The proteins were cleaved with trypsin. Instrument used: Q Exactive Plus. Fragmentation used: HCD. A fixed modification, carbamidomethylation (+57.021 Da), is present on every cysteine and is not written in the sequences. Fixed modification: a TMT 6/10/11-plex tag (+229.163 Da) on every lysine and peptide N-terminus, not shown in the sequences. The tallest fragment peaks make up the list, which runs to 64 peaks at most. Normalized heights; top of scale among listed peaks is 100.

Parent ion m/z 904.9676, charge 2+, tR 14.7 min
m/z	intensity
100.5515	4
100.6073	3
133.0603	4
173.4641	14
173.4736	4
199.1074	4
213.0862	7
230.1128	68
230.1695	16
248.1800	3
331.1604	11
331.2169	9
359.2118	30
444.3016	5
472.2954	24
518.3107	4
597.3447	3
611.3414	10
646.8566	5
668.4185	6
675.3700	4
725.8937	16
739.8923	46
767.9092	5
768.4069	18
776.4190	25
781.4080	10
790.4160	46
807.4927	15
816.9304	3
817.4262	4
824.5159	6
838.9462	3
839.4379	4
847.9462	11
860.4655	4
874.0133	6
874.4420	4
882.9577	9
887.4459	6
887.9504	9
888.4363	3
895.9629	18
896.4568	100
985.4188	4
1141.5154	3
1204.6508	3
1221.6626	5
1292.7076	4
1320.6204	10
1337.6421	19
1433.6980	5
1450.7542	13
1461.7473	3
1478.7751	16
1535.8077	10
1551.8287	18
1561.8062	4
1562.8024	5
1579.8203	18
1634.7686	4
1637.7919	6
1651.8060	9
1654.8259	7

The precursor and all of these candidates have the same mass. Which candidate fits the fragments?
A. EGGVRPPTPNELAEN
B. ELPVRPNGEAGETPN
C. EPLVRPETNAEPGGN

B. Match counts for b and y ions: 4 for A, 20 for B and 8 for C.

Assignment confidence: 99%
Matched peaks:
| m/z | ion |
|---|---|
| 896.46 | precursor-NH3++ |
| 230.11 | y_2 |
| 739.89 | b_12++ |
| 790.42 | b_13++ |
| 359.21 | b_1 |
| 472.30 | b_2 |
| 1337.64 | y_13 |
| 1579.82 | b_13 |
| 1551.83 | a_13 |
| 895.96 | precursor-H2O++ |
| 1478.78 | b_12 |
| 230.17 | cleaved tag |
| 807.49 | b_5-NH3 |
| 331.16 | y_3 |
| 611.34 | b_9++ |
| 781.41 | b_13-H2O++ |
| 1320.62 | y_13-NH3 |
| 331.22 | a_1 |
| 213.09 | y_2-NH3 |
| 824.52 | b_5 |
| 668.42 | b_4 |
| 444.30 | a_2 |
| 646.86 | b_10++ |
| 1562.80 | b_13-NH3 |
| 1433.70 | y_14-NH3 |
| 1561.81 | b_13-H2O |
| 133.06 | y_1 |
| 1292.71 | b_10 |
| 675.37 | b_11++ |
| 518.31 | b_7++ |
| 199.11 | int(TP) |
| 985.42 | y_10 |
| 1141.52 | y_11 |
| 1461.75 | b_12-NH3 |
| 838.95 | b_14++ |
| 1204.65 | b_9-NH3 |